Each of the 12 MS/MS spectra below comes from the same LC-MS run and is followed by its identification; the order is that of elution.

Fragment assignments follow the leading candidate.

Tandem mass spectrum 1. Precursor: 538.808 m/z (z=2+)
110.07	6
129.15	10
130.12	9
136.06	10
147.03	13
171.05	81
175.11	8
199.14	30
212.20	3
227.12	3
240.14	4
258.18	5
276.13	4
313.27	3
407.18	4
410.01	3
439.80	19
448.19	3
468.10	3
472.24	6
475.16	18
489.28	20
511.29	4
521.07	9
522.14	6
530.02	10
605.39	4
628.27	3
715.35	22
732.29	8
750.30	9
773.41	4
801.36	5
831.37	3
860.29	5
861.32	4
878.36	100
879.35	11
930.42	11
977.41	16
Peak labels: 147.03 -> y1, 276.13 -> y2, 472.24 -> y4, 628.27 -> y5, 715.35 -> y6, 878.36 -> y7, 439.80 -> y7^2, 977.41 -> y8, 489.28 -> y8^2, 199.14 -> b2, 605.39 -> b5, 801.36 -> b7, 930.42 -> b8, 258.18 -> y2-H2O, 860.29 -> y7-H2O, 171.05 -> a2, 773.41 -> a7, 530.02 -> parent-H2O^2, 136.06 -> Imm-Y, 879.35 -> y7 M+1
Match: VVYSRPVEK [confident]
Formula: C49H81N13O14 | Taxon: Salmonella phage | Order not shown by the fragments: P6-V7

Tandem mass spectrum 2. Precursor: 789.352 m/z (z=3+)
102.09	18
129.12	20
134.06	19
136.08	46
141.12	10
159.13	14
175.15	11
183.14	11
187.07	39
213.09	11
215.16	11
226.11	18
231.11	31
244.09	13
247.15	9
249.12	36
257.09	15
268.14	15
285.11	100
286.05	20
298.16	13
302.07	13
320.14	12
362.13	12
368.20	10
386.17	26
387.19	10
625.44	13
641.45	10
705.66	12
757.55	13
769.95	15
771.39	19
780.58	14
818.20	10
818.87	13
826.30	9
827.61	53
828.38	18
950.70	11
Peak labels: 134.06 -> y1, 249.12 -> y2, 320.14 -> y3, 285.11 -> b2, 386.17 -> b3, 641.45 -> b12^2, 705.66 -> b14^2, 769.95 -> b15^2, 827.61 -> b16^2, 231.11 -> y2-H2O, 302.07 -> y3-H2O, 368.20 -> b3-H2O, 257.09 -> a2, 818.87 -> b16-NH3^2 or b16-H2O^2, 136.08 -> Imm-Y
Match: FHTLSGGKPQVEGAEDYTEADD [fairly confident]
Formula: C101H148N26O40 | Order not shown by the fragments: F1-H2, L4-E12, G13-A14, Y17-E19

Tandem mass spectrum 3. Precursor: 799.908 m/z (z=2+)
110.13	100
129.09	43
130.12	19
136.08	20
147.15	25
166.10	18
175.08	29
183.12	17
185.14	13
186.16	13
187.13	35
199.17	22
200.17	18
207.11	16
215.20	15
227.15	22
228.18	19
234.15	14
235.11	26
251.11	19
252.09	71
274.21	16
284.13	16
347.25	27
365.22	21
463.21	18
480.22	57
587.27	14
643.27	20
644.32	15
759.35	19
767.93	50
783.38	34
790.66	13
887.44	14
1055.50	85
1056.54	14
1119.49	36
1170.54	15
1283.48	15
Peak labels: 175.08 -> y1, 274.21 -> y2, 1119.49 -> y10, 252.09 -> b2, 365.22 -> b3, 480.22 -> b4, 587.27 -> y5-H2O, 234.15 -> b2-H2O, 235.11 -> b2-NH3, 347.25 -> b3-H2O, 463.21 -> b4-NH3, 759.35 -> b7-NH3
Match: HNLDPAQM[Oxidation]ALAFVR [fairly confident]
Formula: C70H111N21O20S | Order not shown by the fragments: H1-N2, P5-F12

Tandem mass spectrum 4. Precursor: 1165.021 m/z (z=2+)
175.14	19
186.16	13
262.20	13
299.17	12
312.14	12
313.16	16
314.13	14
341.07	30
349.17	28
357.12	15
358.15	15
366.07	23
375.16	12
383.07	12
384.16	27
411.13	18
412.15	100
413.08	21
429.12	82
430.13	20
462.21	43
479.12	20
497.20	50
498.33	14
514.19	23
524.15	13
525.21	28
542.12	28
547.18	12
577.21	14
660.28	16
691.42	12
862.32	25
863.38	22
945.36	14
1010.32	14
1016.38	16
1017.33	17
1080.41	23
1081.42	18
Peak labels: 175.14 -> y1, 262.20 -> y2, 349.17 -> y3, 462.21 -> y4, 577.21 -> y5, 691.42 -> y6, 862.32 -> y8, 1080.41 -> y10, 357.12 -> b4, 411.13 -> b5-NH3, 524.15 -> b6-NH3, 1081.42 -> y10 M+1
Match: NGANAIYSGASEIAM[Oxidation]GNNDLSSR picked at isotope +1 [fairly confident]
Formula: C93H150N30O38S | Order not shown by the fragments: N1-N4, A5-I13, A14-M15, G16-N17

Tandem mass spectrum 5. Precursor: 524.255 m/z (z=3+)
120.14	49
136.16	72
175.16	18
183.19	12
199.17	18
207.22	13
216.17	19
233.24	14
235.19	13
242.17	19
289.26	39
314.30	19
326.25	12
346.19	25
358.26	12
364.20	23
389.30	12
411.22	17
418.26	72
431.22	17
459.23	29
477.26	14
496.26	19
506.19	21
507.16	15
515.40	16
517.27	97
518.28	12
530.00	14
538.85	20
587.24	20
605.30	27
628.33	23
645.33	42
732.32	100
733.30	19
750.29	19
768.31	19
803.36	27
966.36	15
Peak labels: 175.16 -> y1, 289.26 -> y2, 418.26 -> y3, 517.27 -> y4, 645.33 -> y5, 732.32 -> y6, 803.36 -> y7, 966.36 -> y8, 364.20 -> b3, 477.26 -> b4, 605.30 -> b5, 768.31 -> b6, 628.33 -> y5-NH3, 538.85 -> y9-H2O^2, 199.17 -> b2-H2O, 346.19 -> b3-H2O, 459.23 -> b4-H2O, 587.24 -> b5-H2O, 411.22 -> b7-H2O^2, 120.14 -> Imm-F, 136.16 -> Imm-Y, 518.28 -> y4 M+1, 733.30 -> y6 M+1
Match: ESFLQYASQVENR [confident]
Formula: C68H103N19O24 | Order not shown by the fragments: E1-F3

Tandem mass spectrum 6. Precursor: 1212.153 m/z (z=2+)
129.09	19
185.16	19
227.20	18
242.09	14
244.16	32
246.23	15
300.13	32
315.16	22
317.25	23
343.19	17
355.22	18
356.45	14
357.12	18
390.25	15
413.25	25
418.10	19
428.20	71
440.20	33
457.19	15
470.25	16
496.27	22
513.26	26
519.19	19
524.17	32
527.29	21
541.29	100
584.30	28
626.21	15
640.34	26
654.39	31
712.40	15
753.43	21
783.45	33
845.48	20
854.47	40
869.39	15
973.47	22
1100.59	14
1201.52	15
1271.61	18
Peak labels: 390.25 -> y4, 527.29 -> y5, 584.30 -> y6, 712.40 -> y7, 783.45 -> y8, 854.47 -> y9, 1100.59 -> y11, 1201.52 -> y12, 185.16 -> b2, 300.13 -> b3, 428.20 -> b4, 541.29 -> b5, 654.39 -> b6, 753.43 -> b7, 129.09 -> y1-H2O, 524.17 -> b5-NH3, 513.26 -> a5
Match: IADQLIVGGGIANTFVAAQGHSVGK [confident]
Formula: C107H175N31O33 | Order not shown by the fragments: I1-A2, G8-N13, F15-V16, S22-K25

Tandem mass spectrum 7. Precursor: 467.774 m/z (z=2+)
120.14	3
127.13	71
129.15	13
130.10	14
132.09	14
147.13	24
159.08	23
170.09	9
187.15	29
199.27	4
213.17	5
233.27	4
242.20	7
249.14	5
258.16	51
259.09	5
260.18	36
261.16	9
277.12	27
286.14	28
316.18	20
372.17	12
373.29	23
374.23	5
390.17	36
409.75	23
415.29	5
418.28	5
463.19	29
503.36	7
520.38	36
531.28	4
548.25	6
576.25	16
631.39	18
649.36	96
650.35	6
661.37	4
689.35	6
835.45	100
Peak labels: 147.13 -> y1, 260.18 -> y2, 373.29 -> y3, 520.38 -> y4, 649.36 -> y5, 835.45 -> y6, 418.28 -> y6^2, 286.14 -> b2, 415.29 -> b3, 129.15 -> y1-H2O, 130.10 -> y1-NH3, 242.20 -> y2-H2O, 503.36 -> y4-NH3, 631.39 -> y5-H2O, 316.18 -> y5-H2O^2, 258.16 -> a2, 120.14 -> Imm-F, 159.08 -> Imm-W, 374.23 -> y3 M+1, 650.35 -> y5 M+1
Match: VWEFLLK [confident]
Formula: C48H71N9O10 | Taxon: Salmonella phage | Order not shown by the fragments: none

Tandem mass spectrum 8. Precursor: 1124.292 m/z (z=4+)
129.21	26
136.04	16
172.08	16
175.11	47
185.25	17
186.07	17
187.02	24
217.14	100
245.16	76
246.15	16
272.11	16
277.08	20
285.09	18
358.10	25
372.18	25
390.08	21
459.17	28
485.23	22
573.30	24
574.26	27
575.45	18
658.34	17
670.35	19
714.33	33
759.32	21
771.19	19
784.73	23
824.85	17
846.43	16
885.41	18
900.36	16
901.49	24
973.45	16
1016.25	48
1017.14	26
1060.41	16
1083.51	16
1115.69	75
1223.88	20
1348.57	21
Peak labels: 175.11 -> y1, 658.34 -> y5, 973.45 -> y8, 1016.25 -> y17^2, 1115.69 -> y19^2, 1348.57 -> y23^2, 245.16 -> b2, 358.10 -> b3, 459.17 -> b4, 574.26 -> b5, 759.32 -> b7, 1083.51 -> b10, 900.36 -> b17^2, 217.14 -> a2, 136.04 -> Imm-Y
Match: MILTDGKPQVDDDTGLVSYTDAQGNEMQINRDEVSQIIER [fairly confident]
Formula: C187H305N53O71S2 | Order not shown by the fragments: M1-I2, G6-K7, P8-V10, D11-V17, S18-D21, A22-Q23, G24-D32, E33-S35, Q36-E39

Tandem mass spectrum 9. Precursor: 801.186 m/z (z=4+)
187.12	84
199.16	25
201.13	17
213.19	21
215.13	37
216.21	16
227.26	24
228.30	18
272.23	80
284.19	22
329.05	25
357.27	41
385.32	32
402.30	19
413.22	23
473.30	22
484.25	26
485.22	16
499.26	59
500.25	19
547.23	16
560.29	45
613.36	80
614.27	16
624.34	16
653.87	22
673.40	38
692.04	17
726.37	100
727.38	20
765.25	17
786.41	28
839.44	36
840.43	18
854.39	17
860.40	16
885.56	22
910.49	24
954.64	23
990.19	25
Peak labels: 402.30 -> y3, 499.26 -> y4, 613.36 -> y5, 726.37 -> y6, 839.44 -> y7, 910.49 -> y8, 215.13 -> b2, 272.23 -> b3, 385.32 -> b4, 187.12 -> a2, 357.27 -> a4, 500.25 -> y4 M+1, 614.27 -> y5 M+1, 727.38 -> y6 M+1, 840.43 -> y7 M+1
Match: TLGIPVIVTDHHLPGDTLPDAEAIINPNLR [fairly confident]
Formula: C143H233N39O44 | Order not shown by the fragments: T1-L2, P5-E22, N28-R30

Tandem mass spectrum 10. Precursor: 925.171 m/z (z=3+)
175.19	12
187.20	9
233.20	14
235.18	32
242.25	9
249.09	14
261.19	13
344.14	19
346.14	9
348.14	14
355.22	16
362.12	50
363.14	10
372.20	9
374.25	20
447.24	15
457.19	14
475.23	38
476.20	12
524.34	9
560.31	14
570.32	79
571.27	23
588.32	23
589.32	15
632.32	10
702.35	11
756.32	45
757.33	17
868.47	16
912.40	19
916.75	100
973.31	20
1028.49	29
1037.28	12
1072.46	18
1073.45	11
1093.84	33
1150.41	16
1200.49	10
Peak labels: 175.19 -> y1, 570.32 -> y5, 756.32 -> y6, 912.40 -> y8, 1072.46 -> y9, 1200.49 -> y10, 916.75 -> y16^2, 973.31 -> y17^2, 1037.28 -> y18^2, 1093.84 -> y19^2, 1150.41 -> y20^2, 362.12 -> b3, 475.23 -> b4, 588.32 -> b5, 344.14 -> b3-H2O, 457.19 -> b4-H2O, 447.24 -> a4, 560.31 -> a5, 363.14 -> b3 M+1, 476.20 -> b4 M+1, 571.27 -> y5 M+1, 757.33 -> y6 M+1, 1073.45 -> y9 M+1
Match: LTM[Oxidation]LLLQLPHIGQVQC[Carbamidomethyl]GVWPAQVR [confident]
Formula: C125H205N35O32S2 | Order not shown by the fragments: L1-M3, P9-V14, G17-V18, P20-V23

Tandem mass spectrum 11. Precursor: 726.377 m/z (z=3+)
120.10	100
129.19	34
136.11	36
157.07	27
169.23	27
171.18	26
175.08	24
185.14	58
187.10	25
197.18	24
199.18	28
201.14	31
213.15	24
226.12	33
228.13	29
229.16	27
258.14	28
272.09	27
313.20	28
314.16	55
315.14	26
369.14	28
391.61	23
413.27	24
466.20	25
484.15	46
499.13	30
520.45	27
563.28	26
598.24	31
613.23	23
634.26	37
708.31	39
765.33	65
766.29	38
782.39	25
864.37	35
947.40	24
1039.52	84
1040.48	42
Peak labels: 563.28 -> y5, 634.26 -> y6, 765.33 -> y7, 864.37 -> y8, 1039.52 -> y19^2, 213.15 -> b2, 185.14 -> a2, 782.39 -> a8, 120.10 -> Imm-F, 766.29 -> y7 M+1
Match: VLPQSGEVQLDFVMASTLDK [fairly confident]
Formula: C96H157N23O32S | Taxon: Salmonella phage | Order not shown by the fragments: P3-F12, S16-K20

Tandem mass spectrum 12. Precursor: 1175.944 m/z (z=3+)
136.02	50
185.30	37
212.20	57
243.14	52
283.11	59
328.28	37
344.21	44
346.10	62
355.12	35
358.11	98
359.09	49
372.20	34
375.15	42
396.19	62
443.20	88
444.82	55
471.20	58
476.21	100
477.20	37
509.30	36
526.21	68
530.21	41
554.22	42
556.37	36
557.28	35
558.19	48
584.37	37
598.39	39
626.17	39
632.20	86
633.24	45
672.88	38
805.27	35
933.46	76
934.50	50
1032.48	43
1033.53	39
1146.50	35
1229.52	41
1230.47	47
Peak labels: 375.15 -> y4, 476.21 -> y5, 632.20 -> y7, 933.46 -> y10, 1032.48 -> y11, 243.14 -> b2, 358.11 -> b3, 471.20 -> b4, 584.37 -> b5, 1146.50 -> b22-H2O^2, 477.20 -> y5 M+1, 633.24 -> y7 M+1, 934.50 -> y10 M+1
Match: LEDIITPMDVSIIGC[Carbamidomethyl]VVNGPGEALVSTLGVTGGNK [fairly confident]
Formula: C152H257N39O52S2 | Order not shown by the fragments: L1-E2, T6-L24, S26-L28, G29-V30, G32-K35

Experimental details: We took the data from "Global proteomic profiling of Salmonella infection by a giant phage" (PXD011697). This sample is of Salmonella phage SPN3US origin. Recorded for this sample: material: cells; medium: M9CA medium with glucose. Protease used: trypsin. Acquired on Orbitrap Fusion Lumos. Fragment masses are of low resolution, good to about 0.5 m/z.